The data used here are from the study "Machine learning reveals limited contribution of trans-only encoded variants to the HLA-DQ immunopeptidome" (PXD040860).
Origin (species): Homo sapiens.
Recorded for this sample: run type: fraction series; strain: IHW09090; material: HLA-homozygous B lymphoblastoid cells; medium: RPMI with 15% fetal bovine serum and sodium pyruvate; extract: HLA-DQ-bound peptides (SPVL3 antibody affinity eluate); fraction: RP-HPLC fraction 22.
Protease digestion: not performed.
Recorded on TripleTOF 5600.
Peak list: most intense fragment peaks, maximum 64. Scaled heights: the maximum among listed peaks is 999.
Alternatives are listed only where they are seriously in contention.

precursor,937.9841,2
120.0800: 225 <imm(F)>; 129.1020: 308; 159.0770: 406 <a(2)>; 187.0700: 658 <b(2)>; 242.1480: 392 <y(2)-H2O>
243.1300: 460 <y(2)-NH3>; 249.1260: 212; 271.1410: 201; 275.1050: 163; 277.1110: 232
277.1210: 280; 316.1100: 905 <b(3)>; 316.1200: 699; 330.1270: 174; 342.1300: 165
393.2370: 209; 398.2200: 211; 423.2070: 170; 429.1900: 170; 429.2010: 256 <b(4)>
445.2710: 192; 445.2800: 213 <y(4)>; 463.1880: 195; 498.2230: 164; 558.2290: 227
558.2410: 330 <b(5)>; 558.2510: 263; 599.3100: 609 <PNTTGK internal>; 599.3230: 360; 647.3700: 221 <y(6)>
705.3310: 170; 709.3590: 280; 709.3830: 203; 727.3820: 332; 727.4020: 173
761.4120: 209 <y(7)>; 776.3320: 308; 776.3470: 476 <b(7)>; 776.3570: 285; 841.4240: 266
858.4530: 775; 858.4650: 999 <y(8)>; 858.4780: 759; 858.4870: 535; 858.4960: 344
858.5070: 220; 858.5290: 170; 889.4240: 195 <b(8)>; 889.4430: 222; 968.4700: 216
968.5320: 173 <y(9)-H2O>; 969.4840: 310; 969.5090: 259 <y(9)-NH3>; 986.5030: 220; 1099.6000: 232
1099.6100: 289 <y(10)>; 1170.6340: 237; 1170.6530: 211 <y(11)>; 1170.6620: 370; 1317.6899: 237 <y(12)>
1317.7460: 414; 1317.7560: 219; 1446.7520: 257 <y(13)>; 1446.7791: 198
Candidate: DAELEFAIQPNTTGKQL
Confidence: 99%
PTMs: none
Molecular formula: C82H131N21O29
Mass error: +6.1 ppm
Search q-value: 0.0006
Order not fixed by the main ion series: D1-A2, G14-L17